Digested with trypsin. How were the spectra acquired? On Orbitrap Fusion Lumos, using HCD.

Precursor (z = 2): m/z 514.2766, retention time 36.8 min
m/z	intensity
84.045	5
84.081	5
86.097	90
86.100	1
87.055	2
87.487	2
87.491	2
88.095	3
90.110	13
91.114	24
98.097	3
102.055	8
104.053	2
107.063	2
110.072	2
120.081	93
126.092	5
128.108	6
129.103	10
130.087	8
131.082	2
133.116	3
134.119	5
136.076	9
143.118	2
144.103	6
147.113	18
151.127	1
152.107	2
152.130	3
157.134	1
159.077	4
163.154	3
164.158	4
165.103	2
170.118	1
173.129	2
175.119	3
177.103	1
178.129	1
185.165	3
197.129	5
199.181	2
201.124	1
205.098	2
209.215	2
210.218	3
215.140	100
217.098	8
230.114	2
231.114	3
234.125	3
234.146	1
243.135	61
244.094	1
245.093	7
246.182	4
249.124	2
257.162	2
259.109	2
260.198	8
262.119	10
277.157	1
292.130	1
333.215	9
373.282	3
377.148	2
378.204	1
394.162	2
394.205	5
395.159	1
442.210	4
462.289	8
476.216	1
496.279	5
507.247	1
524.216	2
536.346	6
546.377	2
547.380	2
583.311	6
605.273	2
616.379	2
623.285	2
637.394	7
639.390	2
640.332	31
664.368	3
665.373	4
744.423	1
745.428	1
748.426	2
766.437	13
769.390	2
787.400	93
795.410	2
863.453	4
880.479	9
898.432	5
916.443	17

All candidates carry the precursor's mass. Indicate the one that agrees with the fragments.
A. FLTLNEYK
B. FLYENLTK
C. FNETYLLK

FNETYLLK, candidate C. Matched b and y ions: 2 for A, 2 for B and 8 for C.

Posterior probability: 99%
Ions assigned:
147.113  y1 +K
260.198  y2 +L
373.282  y3 +L
536.346  y4 +Y
637.394  y5 +T
766.437  y6 +E
880.479  y7 +N
262.119  b2 +FN
129.103  y1-H2O
130.087  y1-NH3
748.426  y6-H2O
863.453  y7-NH3
245.093  b2-NH3
234.125  a2
378.204  internal-TYL
394.162  internal-ETY
507.247  internal-ETYL
84.045  imm. E-H2O
84.081  imm. K-NH3
86.097  imm. L/I
87.055  imm. N
102.055  imm. E
120.081  imm. F
136.076  imm. Y